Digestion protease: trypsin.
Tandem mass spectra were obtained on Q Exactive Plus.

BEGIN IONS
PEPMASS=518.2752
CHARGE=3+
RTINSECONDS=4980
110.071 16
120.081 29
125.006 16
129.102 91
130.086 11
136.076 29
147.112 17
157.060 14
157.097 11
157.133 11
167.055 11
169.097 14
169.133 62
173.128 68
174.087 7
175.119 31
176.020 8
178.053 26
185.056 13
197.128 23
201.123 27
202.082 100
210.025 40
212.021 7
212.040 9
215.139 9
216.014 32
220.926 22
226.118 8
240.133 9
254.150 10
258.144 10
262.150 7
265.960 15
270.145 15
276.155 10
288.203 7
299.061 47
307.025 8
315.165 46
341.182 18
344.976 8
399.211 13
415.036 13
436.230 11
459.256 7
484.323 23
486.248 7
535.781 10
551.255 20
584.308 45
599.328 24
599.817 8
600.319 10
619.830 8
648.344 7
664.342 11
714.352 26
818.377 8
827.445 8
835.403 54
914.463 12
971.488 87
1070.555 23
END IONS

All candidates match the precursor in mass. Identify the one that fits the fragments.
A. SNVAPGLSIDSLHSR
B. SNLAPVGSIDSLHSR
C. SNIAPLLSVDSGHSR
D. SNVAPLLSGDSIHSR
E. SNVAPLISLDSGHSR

It is B, SNLAPVGSIDSLHSR. For the b and y ions, the match counts are 8 for A, 14 for B, 9 for C, 8 for D and 6 for E.

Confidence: 99%
Labelled peaks:
110.07	imm H
174.09	a2
175.12	y1
185.06	b2-NH3
202.08	b2
240.13	int(GSI-H2O)
254.15	int(PVG)
258.14	int(GSI)
262.15	y2
315.17	b3
341.18	int(PVGS)
399.21	y3
486.25	y9^2
535.78	y10^2
584.31	y11^2
599.33	y5
619.83	y12^2
714.35	y6
914.46	y8
971.49	y9
1070.56	y10